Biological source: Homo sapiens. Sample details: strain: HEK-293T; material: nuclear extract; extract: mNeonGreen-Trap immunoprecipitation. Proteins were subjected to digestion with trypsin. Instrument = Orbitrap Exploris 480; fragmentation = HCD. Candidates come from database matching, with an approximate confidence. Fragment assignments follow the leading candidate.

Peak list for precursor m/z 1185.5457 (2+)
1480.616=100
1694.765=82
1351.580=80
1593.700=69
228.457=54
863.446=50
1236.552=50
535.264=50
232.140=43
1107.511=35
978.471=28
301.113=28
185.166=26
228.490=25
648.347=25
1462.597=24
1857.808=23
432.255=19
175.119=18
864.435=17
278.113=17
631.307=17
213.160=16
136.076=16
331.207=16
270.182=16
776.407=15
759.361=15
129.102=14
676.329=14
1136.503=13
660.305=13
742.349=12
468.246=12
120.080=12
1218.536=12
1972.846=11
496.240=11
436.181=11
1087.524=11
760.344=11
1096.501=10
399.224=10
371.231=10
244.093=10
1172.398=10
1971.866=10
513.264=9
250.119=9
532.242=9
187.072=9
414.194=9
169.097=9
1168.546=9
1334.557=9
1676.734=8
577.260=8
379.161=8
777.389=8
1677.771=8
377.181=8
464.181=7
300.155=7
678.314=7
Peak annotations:
ion	m/z
imm(Y)	136.076
y1	175.119
a2	185.166
internal GE	187.072
b2	213.160
y2	232.140
internal EN	244.093
internal NY-CO	250.119
b3	270.182
internal NY	278.113
internal LGE	300.155
internal GEN	301.113
y3	331.207
a4	371.231
internal NYT	379.161
b4	399.224
y4	432.255
internal GENY	464.181
b5-NH3	496.240
b5	513.264
y5	535.264
y6	648.347
b6	676.329
b7-H2O	759.361
b7-NH3	760.344
y7	776.407
b7	777.389
y8	863.446
y9	978.471
y10	1107.511
y11-H2O	1218.536
y11	1236.552
y12-NH3	1334.557
y12	1351.580
y13-H2O	1462.597
y13	1480.616
y14	1593.700
y15-H2O	1676.734
y15	1694.765
y16	1857.808
y17	1971.866
Peptide: VLGENYTLEDEEDSQICTVGR (confidence 99%)
Mods: none | Calculated monoisotopic mass: 2369.0693 Da | Cleavages seen: 19 of 20 | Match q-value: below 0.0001 | Observed mass: 2369.077 Da | Stretches of unproven order: V1-L2